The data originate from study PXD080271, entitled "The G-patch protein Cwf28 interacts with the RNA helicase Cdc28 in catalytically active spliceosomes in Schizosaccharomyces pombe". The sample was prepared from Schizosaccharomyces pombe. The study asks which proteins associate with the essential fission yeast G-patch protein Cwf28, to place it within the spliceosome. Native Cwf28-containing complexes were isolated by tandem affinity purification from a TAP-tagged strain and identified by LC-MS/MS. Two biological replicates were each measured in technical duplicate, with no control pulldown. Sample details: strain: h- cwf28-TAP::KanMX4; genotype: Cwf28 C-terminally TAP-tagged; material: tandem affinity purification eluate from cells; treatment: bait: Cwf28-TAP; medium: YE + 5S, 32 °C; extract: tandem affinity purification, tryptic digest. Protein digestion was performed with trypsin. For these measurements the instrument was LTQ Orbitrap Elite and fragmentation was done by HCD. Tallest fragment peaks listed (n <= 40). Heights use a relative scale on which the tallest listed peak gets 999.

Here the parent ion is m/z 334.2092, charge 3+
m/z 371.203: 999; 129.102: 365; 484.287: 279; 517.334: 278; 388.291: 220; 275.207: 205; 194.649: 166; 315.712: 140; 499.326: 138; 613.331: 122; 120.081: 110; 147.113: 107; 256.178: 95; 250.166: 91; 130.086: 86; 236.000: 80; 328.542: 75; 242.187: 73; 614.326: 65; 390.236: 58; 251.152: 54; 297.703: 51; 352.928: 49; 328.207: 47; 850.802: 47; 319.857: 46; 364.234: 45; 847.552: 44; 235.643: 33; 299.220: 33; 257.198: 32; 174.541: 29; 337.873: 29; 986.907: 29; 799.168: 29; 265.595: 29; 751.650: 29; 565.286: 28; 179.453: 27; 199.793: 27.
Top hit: RVDIELKK
Reliability: near certain, 99%
Modified residues: none; Theoretical neutral mass: 999.6077 Da; Precursor error: -1.9 ppm; Bond coverage: 6 of 7; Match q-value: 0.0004; Taxon: Schizosaccharomyces pombe; Measured neutral mass: 999.606 Da; Order not fixed by the main ion series: R1-V2
Identified fragments:
| m/z | ion |
|---|---|
| 120.081 | b2-NH3²⁺ |
| 129.102 | y1-H2O |
| 130.086 | y1-NH3 |
| 147.113 | y1 |
| 194.649 | y3²⁺ |
| 242.187 | int LK |
| 250.166 | y4-H2O²⁺ |
| 256.178 | b2 |
| 257.198 | y2-H2O |
| 275.207 | y2 |
| 315.712 | y5²⁺ |
| 328.207 | precursor-H2O³⁺ |
| 371.203 | b3 |
| 388.291 | y3 |
| 484.287 | b4 |
| 499.326 | y4-H2O |
| 517.334 | y4 |
| 613.331 | b5 |